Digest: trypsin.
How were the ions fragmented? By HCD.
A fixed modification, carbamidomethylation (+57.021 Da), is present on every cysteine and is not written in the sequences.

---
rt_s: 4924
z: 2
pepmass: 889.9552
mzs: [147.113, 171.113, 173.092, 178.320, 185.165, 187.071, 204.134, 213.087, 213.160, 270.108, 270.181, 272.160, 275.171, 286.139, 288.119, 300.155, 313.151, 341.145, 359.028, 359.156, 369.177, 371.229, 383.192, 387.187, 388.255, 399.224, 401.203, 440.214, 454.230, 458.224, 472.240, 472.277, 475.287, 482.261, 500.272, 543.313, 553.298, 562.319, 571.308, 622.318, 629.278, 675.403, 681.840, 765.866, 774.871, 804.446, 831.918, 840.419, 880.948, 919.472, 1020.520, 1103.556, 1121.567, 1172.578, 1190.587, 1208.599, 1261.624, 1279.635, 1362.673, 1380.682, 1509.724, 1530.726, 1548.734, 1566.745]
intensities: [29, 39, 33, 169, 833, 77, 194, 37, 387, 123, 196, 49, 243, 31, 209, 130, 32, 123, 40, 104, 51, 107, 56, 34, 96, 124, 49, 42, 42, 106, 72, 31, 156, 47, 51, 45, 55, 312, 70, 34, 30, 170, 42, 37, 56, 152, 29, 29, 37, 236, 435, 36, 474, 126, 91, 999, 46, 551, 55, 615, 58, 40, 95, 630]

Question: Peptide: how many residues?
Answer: Number of residues: 18.

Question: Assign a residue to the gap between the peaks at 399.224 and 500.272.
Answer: Spacing 101.048 -> threonine (T), residue mass 101.048.

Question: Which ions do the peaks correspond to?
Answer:
- y1, 147.113
- y2, 204.134
- y3, 275.171
- y4, 388.255
- y5, 475.287
- y6, 562.319
- y7, 675.403
- y8, 804.446
- y9, 919.472
- y10, 1020.520
- y11, 1121.567
- y12, 1208.599
- y13, 1279.635
- y14, 1380.682
- y15, 1509.724
- y16, 1566.745
- y17++, 840.419
- b2, 213.160
- b3, 270.181
- b4, 399.224
- b5, 500.272
- b6, 571.308
- y4-NH3, 371.229
- y11-H2O, 1103.556
- y12-H2O, 1190.587
- y13-H2O, 1261.624
- y14-H2O, 1362.673
- y14-H2O++, 681.840
- y16-H2O, 1548.734
- y16-H2O++, 774.871
- b5-H2O, 482.261
- b6-H2O, 553.298
- a2, 185.165
- a5, 472.277
- a6, 543.313
- p-H2O++, 880.948
- int IG, 171.113
- int TA, 173.092
- int GE, 187.071
- int GET-H2O, 270.108
- int SLA, 272.160
- int GET, 288.119
- int IGE, 300.155
- int GETA, 359.156
- int IGET, 401.203

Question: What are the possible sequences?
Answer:
* VIGETASTTDELSSLAGK, probability 99%